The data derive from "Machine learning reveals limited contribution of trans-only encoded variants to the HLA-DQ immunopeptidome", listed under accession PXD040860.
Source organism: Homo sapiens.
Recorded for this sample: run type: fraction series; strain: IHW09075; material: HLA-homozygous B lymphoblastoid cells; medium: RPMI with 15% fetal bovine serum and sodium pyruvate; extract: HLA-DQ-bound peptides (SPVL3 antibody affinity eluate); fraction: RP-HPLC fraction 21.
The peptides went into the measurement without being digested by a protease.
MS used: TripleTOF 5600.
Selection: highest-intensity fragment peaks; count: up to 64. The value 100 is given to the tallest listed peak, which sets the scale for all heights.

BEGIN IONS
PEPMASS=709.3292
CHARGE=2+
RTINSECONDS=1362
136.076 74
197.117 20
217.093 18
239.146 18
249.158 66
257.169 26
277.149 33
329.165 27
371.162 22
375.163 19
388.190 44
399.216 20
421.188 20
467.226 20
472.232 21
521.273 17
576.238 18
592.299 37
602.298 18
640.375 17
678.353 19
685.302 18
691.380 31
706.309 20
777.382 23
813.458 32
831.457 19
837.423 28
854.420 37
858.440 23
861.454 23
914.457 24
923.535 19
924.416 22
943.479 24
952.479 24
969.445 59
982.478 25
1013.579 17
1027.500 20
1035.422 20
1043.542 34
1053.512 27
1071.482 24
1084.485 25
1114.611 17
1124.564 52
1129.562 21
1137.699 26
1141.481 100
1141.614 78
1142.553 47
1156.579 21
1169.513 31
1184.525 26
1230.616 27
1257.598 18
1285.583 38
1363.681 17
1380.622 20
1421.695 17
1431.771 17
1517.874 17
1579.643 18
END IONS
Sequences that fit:
* YLGDDYVRAMTN, 0.99
Modifications: none | Molecular formula: C61H92N16O21S | Intensity explained: 35% | Backbone bonds with an ion: 10 of 11 | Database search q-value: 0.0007 | Source protein: Serotransferrin (TF, Q29443) | Position in protein: 675-686 | Taxon: Bos taurus | Observed mass: 1416.644 Da | Residues the ladder does not order: Y1-L2
Fragment annotation:
136.08 Imm-Y
249.16 a2
277.15 b2
592.30 y5
691.38 y6
837.42 y7-NH3
854.42 y7
969.45 y8
982.48 b8
1053.51 b9
1084.49 y9
1141.48 y10
1184.53 b10
1257.60 a11
1285.58 b11